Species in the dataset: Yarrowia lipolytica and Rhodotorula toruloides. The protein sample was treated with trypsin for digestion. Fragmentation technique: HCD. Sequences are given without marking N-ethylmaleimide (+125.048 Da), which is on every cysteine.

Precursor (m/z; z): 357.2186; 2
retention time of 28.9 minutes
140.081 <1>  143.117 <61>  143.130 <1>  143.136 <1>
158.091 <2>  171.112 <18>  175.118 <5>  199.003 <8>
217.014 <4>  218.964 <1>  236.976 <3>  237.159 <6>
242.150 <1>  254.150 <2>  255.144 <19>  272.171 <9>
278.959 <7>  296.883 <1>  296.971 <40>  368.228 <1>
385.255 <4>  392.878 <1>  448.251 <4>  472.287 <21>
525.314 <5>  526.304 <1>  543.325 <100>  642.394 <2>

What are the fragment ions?
175.12 (y1 +R), 272.17 (y2 +P), 385.26 (y3 +L), 472.29 (y4 +S), 543.33 (y5 +A), 642.39 (y6 +V), 171.11 (b2 +AV), 242.15 (b3 +A), 158.09 (y1-NH3), 255.14 (y2-NH3), 368.23 (y3-NH3), 525.31 (y5-H2O), 526.30 (y5-NH3), 143.12 (a2)

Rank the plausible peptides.
AVASLPR (99%)

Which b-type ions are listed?
b2 and b3.

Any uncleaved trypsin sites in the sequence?
No, none.

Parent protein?
DNA mismatch repair protein MSH5 (Rt10032_c10g4342, A0A511KK81, Rhodotorula toruloides), residues 1007 to 1013 (other genes whose proteins hold it: 1).